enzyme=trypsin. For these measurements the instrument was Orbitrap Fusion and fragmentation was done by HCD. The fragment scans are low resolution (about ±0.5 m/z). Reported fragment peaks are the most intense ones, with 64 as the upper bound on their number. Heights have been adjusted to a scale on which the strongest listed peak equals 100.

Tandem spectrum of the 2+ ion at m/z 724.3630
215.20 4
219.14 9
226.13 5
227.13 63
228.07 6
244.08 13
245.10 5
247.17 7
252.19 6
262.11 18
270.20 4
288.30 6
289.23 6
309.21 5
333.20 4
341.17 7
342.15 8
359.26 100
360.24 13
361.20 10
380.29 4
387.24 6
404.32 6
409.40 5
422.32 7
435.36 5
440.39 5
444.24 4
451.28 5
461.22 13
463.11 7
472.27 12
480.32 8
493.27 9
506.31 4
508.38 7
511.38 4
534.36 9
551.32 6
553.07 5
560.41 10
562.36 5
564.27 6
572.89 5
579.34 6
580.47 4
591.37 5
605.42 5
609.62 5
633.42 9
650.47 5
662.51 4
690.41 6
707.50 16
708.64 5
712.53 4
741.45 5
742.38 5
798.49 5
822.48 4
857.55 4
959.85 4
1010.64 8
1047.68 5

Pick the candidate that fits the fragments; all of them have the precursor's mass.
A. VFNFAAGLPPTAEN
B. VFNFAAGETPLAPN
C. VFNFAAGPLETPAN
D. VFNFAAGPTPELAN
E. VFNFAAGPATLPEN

E, i.e. VFNFAAGPATLPEN.

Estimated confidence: very strong
Interpreted peaks: 262.11 is y2, 359.26 is y3, 472.27 is y4, 741.45 is y7, 798.49 is y8, 247.17 is b2, 361.20 is b3, 508.38 is b4, 579.34 is b5, 650.47 is b6, 707.50 is b7, 244.08 is y2-H2O, 341.17 is y3-H2O, 342.15 is y3-NH3, 562.36 is b5-NH3, 633.42 is b6-NH3, 690.41 is b7-NH3, 857.55 is b9-H2O, 219.14 is a2, 333.20 is a3, 480.32 is a4, 551.32 is a5, 360.24 is y3 13C, 708.64 is b7 13C